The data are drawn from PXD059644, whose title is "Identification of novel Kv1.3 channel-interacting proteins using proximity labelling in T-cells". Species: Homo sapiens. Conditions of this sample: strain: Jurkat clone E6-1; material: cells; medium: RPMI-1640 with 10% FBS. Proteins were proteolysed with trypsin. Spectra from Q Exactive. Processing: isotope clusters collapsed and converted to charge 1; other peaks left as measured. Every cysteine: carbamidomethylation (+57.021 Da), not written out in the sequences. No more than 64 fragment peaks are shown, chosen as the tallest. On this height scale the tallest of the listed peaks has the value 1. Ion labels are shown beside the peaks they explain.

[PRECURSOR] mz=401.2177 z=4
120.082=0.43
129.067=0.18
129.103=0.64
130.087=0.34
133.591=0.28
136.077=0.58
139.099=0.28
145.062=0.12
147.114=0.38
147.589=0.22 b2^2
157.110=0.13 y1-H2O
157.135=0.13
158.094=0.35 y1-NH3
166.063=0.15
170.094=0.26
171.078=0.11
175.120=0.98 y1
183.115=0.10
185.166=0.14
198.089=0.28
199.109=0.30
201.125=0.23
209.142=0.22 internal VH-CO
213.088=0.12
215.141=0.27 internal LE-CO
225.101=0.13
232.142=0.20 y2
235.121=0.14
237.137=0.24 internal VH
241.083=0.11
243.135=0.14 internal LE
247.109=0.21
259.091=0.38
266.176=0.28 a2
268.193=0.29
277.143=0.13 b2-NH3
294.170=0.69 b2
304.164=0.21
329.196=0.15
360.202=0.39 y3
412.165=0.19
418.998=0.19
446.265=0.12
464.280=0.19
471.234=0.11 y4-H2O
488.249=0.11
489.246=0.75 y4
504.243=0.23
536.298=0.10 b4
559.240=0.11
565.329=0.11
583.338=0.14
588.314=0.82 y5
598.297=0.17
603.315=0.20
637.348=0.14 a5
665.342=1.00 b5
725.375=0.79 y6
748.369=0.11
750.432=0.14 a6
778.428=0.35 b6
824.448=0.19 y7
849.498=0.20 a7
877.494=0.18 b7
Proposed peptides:
* RHLEEIVHVEQGR	high, 99%
Calculated monoisotopic mass: 1600.8434 Da
Matched intensity: 51%
Bond coverage: 10 of 12
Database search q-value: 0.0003
Protein's organism: Homo sapiens
Measured neutral mass: 1600.842 Da
Residues whose order the peaks leave open: R1-H2, L3-E4